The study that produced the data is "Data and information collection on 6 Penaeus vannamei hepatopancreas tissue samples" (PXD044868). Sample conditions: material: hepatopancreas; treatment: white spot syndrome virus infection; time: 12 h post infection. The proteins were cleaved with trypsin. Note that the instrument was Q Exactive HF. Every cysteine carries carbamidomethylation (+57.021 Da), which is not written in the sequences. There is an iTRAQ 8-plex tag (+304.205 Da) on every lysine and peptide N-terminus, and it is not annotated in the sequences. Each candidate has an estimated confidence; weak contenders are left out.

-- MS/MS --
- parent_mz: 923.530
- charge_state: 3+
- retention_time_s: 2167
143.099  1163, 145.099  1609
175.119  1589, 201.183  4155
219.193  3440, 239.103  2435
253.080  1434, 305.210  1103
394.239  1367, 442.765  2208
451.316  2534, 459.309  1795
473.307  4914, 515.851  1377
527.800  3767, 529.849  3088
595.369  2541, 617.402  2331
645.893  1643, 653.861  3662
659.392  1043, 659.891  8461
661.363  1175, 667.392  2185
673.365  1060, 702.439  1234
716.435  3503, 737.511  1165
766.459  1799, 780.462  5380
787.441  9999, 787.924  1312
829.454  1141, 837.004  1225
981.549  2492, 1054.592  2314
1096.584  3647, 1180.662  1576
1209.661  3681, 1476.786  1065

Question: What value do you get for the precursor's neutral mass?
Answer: 2767.568 Da, calculated as (m/z − 1.00728) × 3.

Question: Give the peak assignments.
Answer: 659.89 (b6^2+); 780.46 (b8^2+); 473.31 (b3^2+); 1209.66 (y9); 1096.58 (y8); 716.44 (b7^2+); 529.85 (b4^2+); 595.37 (b5^2+); 451.32 (y1); 981.55 (y7); 667.39 (y3); 766.46 (y4); 837.00 (b9^2+); 737.51 (b1); 305.21 (cleaved tag)

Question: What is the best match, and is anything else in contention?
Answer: KAHIMEIQLN(deam)GGTVSEK (0.98)

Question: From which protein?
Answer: Ribosomal protein L3 (C7M84_022333, A0A3R7PW55), residues 177 to 193.